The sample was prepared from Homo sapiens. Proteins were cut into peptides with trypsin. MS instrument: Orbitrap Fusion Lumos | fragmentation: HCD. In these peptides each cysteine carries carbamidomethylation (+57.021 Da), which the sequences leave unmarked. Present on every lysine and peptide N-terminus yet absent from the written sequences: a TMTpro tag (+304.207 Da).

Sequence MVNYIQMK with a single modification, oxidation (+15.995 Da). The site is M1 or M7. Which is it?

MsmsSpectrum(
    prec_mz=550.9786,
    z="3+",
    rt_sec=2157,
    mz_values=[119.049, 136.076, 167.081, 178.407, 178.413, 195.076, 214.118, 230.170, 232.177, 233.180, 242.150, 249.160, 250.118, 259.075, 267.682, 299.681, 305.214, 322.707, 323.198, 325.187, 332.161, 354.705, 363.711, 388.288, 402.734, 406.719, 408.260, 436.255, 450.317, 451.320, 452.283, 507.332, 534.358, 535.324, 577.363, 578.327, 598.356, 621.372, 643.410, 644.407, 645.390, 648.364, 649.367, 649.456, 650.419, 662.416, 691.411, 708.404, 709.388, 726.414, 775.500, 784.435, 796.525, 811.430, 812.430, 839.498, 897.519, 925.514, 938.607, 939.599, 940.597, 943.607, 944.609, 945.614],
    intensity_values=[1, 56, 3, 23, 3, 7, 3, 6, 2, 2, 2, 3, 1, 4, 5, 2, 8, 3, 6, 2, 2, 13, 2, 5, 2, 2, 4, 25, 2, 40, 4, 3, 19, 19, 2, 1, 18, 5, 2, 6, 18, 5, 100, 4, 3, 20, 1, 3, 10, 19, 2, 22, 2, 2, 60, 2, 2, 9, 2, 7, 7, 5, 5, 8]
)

Judged by b1+ at 436.255, b3+ at 649.367 and b4+ at 812.430, the fit is to M7 and not to M1. The site turns out to be M7: MVNYIQM(+15.99)K.

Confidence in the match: 0.99
Identified fragments: 649.367 is b3+, 812.430 is b4+, 136.076 is Y immonium, 451.320 is y1+, 436.255 is b1+, 784.435 is a4+, 662.416 is y3-CH4SO+, 726.414 is y3+, 534.358 is y2-CH4SO+, 535.324 is b2+, 598.356 is y2+, 709.388 is y3-NH3+, 925.514 is b5+, 305.214 is cleaved tag, 621.372 is a3+, 267.682 is y2-CH4SO++, 408.260 is a1+, 708.404 is y3-H2O+, 507.332 is a2+, 214.118 is internal VN, 299.681 is y2++, 363.711 is y3++, 897.519 is a5+, 242.150 is internal IQ, 839.498 is y4+, 775.500 is y4-CH4SO+